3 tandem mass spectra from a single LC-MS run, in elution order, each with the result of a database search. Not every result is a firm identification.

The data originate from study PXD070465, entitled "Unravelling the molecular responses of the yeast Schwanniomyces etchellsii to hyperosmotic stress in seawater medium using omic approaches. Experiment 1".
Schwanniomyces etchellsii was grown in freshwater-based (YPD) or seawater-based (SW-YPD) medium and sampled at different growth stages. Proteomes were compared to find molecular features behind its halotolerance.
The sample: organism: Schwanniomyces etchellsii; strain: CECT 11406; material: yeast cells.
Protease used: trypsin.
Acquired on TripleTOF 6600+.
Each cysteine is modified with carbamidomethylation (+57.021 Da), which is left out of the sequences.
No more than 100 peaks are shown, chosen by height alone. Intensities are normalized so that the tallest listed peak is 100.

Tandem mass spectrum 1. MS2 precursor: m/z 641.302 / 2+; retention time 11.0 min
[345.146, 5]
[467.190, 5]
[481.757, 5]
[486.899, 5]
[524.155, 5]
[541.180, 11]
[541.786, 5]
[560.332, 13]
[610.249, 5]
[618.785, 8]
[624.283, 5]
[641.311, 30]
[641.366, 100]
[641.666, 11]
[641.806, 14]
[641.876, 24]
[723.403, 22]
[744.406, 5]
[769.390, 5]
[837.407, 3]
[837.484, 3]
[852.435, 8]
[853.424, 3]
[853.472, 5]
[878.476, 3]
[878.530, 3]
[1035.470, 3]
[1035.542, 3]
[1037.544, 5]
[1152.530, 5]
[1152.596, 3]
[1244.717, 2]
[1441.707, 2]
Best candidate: EDGQEYAQITK
Assignment confidence: high
Alternatives: none
Peak annotations:
y8-H2O++: 481.757
b5-H2O: 541.180
y5: 560.332
y6: 723.403
y7: 852.435
y9: 1037.544

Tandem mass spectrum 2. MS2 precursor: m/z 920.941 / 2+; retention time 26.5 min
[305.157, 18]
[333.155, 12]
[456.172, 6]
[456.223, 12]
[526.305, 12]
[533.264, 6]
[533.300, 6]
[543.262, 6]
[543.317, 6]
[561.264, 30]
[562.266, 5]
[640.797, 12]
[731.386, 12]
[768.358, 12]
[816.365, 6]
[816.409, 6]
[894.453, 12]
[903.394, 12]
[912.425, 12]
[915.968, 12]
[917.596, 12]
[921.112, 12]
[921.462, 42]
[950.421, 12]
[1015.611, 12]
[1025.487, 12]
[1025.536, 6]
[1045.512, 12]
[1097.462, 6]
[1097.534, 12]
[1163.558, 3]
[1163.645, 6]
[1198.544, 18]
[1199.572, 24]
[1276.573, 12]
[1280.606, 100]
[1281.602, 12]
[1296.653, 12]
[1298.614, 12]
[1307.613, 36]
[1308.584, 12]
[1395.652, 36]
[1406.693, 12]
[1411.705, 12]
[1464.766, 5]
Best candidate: AGGFIDPGTSGIFATCNR
Assignment confidence: moderate
Alternatives: none
Peak annotations:
b4: 333.155
b6-H2O: 543.262
b6: 561.264
b6 13C: 562.266
y12++: 640.797
y6: 768.358
precursor-NH3++: 912.425
y9: 1025.487
y12: 1280.606
y12 13C: 1281.602
y13: 1395.652

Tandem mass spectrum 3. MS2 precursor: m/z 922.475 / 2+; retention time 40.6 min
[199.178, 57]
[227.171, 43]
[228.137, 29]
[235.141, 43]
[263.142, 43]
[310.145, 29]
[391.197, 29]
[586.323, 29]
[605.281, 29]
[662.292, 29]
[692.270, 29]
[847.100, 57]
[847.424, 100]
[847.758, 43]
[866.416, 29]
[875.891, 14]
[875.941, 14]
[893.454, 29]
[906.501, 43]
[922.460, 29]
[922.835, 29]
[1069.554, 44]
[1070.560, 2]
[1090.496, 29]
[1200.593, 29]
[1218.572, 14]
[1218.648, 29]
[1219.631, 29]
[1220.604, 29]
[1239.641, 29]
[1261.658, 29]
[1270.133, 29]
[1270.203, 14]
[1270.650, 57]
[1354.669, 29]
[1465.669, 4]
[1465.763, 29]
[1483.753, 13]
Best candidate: VYVQDGIYDELLAAFK
Assignment confidence: high
Alternatives: none
Peak annotations:
a2: 235.141
b2: 263.142
internal-YVQ: 391.197
b5: 605.281
y8: 906.501
y9: 1069.554
y9 13C: 1070.560
y11: 1239.641
y12: 1354.669